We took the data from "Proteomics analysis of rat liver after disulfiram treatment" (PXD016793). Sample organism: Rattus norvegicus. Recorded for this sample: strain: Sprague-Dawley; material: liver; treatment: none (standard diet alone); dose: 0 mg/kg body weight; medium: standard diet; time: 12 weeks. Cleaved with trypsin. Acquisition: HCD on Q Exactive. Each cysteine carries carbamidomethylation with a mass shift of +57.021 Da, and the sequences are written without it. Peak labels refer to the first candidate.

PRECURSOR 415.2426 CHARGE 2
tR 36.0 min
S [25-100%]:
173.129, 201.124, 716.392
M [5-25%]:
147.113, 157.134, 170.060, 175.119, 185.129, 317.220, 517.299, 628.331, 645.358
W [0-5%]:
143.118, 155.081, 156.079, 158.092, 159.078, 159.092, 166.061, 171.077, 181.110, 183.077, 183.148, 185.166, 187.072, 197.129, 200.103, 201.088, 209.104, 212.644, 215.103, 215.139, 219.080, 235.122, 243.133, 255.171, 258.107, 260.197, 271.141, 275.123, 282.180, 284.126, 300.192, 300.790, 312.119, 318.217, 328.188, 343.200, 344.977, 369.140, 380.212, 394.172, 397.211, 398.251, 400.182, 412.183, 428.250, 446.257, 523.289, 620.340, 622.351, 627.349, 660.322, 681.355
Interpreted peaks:
  147.113 y1
  260.197 y2
  317.220 y3
  446.257 y4
  517.299 y5
  645.358 y6
  716.392 y7
  185.129 b2
  300.192 y3-NH3
  428.250 y4-H2O
  627.349 y6-H2O
  628.331 y6-NH3
  157.134 a2
  258.107 internal-AEG
  271.141 internal-AQA
  400.182 internal-AQAE
Sequence: IAQAEGLK [99%]
Molecular formula: C36H64N10O12
Theoretical neutral mass: 828.4705 Da
Matched intensity: 33%
Bond coverage: 7 of 7
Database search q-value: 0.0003
From protein: Histidine triad nucleotide binding protein 2 (Hint2, D4AB01)
Organism: Rattus norvegicus
Precursor neutral mass: 828.471 Da
Residues the ladder does not order: none